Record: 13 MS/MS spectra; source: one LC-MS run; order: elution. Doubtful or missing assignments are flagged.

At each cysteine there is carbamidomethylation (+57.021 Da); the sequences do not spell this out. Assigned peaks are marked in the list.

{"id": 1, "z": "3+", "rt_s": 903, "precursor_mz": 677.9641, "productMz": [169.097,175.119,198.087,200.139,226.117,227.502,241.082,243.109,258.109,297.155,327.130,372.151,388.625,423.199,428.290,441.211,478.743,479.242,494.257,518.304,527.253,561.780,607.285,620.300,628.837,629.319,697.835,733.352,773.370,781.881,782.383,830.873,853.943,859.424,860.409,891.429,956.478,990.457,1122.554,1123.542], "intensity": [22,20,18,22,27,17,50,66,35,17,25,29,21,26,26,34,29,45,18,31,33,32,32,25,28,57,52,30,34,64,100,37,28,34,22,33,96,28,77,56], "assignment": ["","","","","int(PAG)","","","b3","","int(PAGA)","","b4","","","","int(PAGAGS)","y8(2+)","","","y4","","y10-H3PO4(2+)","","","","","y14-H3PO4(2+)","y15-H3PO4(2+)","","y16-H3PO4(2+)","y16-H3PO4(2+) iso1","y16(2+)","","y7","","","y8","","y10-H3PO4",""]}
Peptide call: GGQEPAGAGSPS[Phospho]PPEDRNTK - probable, 90%
Calculated monoisotopic mass: 2030.8695 Da
Share of listed intensity explained: 51%
Species: Mus musculus
Stretches of unproven order: G1-Q3, P5-S12, P14-D16, R17-K20

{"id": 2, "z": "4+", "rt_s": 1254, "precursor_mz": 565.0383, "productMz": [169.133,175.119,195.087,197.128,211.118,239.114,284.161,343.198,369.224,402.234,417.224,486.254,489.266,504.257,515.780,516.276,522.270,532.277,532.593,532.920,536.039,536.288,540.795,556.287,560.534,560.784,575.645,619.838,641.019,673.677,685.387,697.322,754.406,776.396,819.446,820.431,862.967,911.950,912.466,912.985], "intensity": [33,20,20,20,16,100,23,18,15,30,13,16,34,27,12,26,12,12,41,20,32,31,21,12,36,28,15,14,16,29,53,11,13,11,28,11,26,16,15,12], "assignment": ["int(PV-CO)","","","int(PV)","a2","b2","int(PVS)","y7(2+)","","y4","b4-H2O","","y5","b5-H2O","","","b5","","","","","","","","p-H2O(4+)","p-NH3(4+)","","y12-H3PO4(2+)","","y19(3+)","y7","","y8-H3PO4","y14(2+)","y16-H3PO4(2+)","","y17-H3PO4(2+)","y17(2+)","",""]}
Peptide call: HTPVSPSSKNEKLS[Phospho]PVSPSAK - probable, 90%
Calculated monoisotopic mass: 2256.1151 Da
Share of listed intensity explained: 62%
Species: Mus musculus
Stretches of unproven order: H1-T2, P3-V4, P6-S7, S8-S14, P15-V16, P18-K21

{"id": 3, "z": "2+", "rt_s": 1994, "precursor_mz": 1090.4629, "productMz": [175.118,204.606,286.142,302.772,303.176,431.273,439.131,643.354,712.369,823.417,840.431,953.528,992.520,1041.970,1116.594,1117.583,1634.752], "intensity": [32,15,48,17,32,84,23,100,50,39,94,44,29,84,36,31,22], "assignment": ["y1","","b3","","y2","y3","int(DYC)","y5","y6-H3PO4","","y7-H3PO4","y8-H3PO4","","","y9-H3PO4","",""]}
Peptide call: VADYCENNYIQS[Phospho]PDKQR - confident, 99%
Calculated monoisotopic mass: 2178.9041 Da
Share of listed intensity explained: 70%
Species: Mus musculus
Stretches of unproven order: V1-D3, Y4-S12, P13-D14

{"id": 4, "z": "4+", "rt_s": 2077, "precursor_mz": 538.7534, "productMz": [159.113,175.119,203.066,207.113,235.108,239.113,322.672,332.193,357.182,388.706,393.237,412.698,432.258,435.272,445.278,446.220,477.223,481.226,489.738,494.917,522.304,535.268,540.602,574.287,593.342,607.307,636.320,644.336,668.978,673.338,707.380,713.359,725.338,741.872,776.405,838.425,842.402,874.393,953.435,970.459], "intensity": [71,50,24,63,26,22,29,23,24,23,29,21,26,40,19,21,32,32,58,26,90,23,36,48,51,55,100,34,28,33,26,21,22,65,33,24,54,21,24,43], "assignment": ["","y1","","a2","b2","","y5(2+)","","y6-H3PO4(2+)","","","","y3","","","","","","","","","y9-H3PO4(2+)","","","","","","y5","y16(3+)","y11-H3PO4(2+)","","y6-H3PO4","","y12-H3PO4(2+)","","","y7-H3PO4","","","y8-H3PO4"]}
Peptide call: FSVTHHYLVQES[Phospho]PDKER - confident, 99%
Calculated monoisotopic mass: 2150.9786 Da
Share of listed intensity explained: 35%
Species: Mus musculus
Stretches of unproven order: V3-S12, P13-D14, K15-E16

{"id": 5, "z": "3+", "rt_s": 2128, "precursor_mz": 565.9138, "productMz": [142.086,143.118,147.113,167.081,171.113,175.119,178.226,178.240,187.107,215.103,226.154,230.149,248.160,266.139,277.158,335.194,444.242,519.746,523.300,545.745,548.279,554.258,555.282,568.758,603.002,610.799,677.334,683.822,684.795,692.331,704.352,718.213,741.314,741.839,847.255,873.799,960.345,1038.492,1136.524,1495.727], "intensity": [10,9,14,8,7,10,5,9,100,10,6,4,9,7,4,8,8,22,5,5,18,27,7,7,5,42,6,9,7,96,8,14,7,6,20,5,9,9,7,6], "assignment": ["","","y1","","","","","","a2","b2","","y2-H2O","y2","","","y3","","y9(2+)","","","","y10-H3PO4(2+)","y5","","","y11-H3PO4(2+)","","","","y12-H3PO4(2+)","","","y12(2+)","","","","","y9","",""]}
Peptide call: DVYLS[Phospho]PRDDGYSTK - confident, 99%
Calculated monoisotopic mass: 1694.7189 Da
Share of listed intensity explained: 62%
Stretches of unproven order: D1-V2, Y3-S5, P6-D9, G10-Y11

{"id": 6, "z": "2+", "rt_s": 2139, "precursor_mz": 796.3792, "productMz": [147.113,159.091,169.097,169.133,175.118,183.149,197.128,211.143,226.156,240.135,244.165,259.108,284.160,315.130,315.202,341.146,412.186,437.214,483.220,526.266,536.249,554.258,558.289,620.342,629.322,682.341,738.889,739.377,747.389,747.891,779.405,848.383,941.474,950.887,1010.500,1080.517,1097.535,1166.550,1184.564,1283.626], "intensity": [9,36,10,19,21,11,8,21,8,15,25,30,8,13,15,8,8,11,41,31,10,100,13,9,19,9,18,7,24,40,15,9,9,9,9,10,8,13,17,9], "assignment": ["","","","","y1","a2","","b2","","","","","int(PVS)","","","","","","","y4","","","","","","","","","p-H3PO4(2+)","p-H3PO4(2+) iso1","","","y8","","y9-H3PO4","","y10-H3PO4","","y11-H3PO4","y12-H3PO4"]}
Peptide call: LPVSSS[Phospho]TSNLHVDR - likely, 70%; LPVSS[Phospho]STSNLHVDR - unlikely, 15%; LPVSSSTS[Phospho]NLHVDR - unlikely, 5%
Localization is not certain.
Species: Mus musculus

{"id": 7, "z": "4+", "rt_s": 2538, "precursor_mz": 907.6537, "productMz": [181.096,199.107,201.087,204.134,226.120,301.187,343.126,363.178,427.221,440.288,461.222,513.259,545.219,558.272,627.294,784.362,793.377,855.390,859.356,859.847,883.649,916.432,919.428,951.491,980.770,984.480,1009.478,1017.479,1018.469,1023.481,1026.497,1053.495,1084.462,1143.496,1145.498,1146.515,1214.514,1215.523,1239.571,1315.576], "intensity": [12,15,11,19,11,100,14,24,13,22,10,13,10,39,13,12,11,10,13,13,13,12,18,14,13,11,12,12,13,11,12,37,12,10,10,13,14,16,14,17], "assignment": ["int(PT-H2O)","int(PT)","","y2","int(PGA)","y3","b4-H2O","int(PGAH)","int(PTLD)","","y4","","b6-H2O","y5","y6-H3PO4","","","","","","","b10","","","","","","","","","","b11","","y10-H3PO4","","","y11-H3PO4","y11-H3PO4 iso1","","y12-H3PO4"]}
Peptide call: GDTSTTKPGAHPTLDANGDALGHTACLQDS[Phospho]PCPGK - probable, 90%
Calculated monoisotopic mass: 3626.5767 Da
Share of listed intensity explained: 58%
Species: Mus musculus
Stretches of unproven order: G1-A10, P12-S30, G34-K35

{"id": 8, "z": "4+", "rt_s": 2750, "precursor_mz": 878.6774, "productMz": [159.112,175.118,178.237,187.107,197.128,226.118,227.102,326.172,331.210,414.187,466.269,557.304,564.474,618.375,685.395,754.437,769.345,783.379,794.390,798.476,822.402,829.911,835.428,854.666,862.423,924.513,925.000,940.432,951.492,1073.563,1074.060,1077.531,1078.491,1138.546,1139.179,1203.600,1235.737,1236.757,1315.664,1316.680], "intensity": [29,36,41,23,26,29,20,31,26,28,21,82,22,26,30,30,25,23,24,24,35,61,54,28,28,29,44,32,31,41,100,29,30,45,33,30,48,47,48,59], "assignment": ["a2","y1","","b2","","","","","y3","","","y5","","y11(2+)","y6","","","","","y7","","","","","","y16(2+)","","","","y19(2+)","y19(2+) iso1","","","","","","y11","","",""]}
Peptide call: VSNAESNT[Phospho]PKEEPSNPEDRDPQVLLKPEGVR - possible, 55%; VSNAES[Phospho]NTPKEEPSNPEDRDPQVLLKPEGVR - unlikely, 30%
Localization is not certain.
Species: Mus musculus

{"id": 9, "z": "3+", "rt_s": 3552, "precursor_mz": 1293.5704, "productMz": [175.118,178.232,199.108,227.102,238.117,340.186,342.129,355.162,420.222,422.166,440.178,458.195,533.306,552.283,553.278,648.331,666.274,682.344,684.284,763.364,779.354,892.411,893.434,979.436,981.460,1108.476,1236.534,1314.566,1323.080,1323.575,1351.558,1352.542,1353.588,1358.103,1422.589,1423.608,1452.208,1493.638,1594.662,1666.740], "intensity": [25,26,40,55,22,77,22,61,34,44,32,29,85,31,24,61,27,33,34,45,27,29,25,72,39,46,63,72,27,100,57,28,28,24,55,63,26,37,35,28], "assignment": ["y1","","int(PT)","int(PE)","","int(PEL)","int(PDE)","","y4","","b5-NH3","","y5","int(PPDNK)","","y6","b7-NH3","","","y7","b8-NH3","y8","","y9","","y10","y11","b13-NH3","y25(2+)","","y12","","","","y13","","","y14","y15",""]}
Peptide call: SNGPTPELLASS[Phospho]PPDNKSPDEATAADQESEDDLSASR - likely, 65%; SNGPTPELLAS[Phospho]SPPDNKSPDEATAADQESEDDLSASR - unlikely, 20%
Localization is not certain.
Species: Mus musculus

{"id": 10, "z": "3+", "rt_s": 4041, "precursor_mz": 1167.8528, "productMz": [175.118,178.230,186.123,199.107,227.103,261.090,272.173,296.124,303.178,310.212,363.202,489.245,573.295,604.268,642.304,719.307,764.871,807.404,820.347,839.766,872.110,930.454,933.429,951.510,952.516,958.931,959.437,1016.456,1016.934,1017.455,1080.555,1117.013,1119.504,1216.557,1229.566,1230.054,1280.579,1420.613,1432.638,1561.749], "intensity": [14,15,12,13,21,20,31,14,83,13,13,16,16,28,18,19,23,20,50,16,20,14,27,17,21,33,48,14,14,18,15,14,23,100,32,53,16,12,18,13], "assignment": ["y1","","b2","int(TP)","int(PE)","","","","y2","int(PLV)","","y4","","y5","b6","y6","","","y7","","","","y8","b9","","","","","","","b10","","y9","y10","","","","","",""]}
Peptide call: GKETPEPLVEEGPQS[Phospho]PEGESQPWLTDDADQR - possible, 55%; GKETPEPLVEEGPQSPEGES[Phospho]QPWLTDDADQR - unlikely, 35%
Localization is not certain.
Species: Mus musculus

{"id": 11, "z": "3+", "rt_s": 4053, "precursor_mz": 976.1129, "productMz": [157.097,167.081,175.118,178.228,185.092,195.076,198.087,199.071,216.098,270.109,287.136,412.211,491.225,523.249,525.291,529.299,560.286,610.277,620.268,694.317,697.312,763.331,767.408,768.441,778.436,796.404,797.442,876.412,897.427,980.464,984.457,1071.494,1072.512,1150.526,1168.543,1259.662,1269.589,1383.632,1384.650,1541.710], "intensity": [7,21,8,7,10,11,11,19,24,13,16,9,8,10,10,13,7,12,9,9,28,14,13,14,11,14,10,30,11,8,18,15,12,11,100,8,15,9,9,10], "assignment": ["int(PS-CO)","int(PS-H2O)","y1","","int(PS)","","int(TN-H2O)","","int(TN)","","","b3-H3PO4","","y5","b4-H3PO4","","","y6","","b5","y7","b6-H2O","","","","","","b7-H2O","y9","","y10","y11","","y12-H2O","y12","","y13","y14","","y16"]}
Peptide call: RWS[Phospho]LASLPSSGYGTNTPSSTVSSSSSSR - confident, 98%
Calculated monoisotopic mass: 2925.3142 Da
Share of listed intensity explained: 66%
Species: Mus musculus
Stretches of unproven order: R1-A5, S6-Y12, G13-T14, T20-V21

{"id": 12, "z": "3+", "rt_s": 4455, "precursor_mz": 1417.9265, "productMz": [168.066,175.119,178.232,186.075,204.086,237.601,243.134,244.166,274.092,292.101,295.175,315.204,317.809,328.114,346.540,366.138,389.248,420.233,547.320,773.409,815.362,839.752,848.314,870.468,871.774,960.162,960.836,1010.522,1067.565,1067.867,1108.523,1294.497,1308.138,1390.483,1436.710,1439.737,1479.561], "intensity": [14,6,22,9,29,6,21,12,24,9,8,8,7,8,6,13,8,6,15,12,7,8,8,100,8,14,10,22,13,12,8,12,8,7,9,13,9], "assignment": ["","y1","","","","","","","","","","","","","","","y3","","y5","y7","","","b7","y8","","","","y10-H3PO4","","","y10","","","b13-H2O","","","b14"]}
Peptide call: HTSDYEDTDTEGGAYTDQELDETLNDEVGT[Phospho]PPESAITR - possible, 60%

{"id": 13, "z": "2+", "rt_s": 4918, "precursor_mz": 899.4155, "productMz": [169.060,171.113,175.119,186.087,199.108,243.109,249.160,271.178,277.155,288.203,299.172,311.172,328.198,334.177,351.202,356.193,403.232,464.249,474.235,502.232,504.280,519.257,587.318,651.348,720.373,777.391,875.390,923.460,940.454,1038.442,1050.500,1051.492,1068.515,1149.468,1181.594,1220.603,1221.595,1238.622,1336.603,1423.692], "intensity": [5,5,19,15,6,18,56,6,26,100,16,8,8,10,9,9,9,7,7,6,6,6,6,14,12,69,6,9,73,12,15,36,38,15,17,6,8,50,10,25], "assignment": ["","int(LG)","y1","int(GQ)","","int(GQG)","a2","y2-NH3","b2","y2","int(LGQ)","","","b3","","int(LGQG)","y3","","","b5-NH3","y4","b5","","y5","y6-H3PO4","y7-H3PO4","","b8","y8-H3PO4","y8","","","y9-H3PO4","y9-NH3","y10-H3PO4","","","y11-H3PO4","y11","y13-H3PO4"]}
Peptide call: YLGQGLQYGS[Phospho]FTDLR - confident, 99%
Calculated monoisotopic mass: 1796.8135 Da
Share of listed intensity explained: 84%
Species: Mus musculus
Stretches of unproven order: Y1-L2, L6-Q7, G9-S10

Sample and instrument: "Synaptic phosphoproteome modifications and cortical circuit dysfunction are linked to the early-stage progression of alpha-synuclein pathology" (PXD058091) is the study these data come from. The sample analysed here came from Mus musculus. Experimental condition: strain: C57; material: sensorimotor cortex homogenate; treatment: alpha-synuclein preformed fibrils; time: 3 months post-injection; extract: phosphopeptide enrichment (PolyMAC). Digestion of the proteins employed trypsin. The fragmentation method was HCD, and the measurements were made on Orbitrap Fusion Lumos.